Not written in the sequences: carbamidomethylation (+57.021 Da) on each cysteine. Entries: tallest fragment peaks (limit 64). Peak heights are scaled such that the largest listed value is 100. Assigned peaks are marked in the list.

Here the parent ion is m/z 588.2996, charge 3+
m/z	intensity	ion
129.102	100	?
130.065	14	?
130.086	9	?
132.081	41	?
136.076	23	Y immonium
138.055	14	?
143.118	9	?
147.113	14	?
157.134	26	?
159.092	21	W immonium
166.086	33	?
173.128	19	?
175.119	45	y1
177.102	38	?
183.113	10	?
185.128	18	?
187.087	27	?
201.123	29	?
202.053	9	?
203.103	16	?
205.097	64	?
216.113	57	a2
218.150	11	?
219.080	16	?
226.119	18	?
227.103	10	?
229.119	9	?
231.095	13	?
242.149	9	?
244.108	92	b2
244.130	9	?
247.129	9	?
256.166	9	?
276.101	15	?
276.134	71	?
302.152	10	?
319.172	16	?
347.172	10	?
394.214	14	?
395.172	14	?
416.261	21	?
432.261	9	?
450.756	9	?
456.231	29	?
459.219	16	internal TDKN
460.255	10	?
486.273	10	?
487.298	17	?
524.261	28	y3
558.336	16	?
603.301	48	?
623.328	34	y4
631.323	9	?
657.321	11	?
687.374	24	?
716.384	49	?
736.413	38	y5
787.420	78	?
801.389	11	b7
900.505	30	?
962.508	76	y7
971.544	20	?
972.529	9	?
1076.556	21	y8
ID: GWVTDKNPELVYWR, probability 99%
PTMs: none
Chemical formula: C83H119N21O22
Error: -3.9 ppm
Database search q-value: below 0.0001
Taxon: Myxococcus xanthus
Neutral mass: 1761.877 Da
Order not shown by the fragments: G1-W2, V3-K6, P8-E9, Y12-W13
Apparently also in the isolation window: VGM[Oxidation]KPLFDGLEAAGIAR, 3+, precursor 587.65. Ions: y4 416.261, y5 487.298, y6 558.336, y7 687.374

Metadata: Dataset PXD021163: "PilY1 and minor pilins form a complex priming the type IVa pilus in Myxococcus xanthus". The sample was prepared from Myxococcus xanthus DK 1622. Sample details: strain: DK1622 derivative. The protein sample was treated with trypsin for digestion. Instrument used: Q Exactive.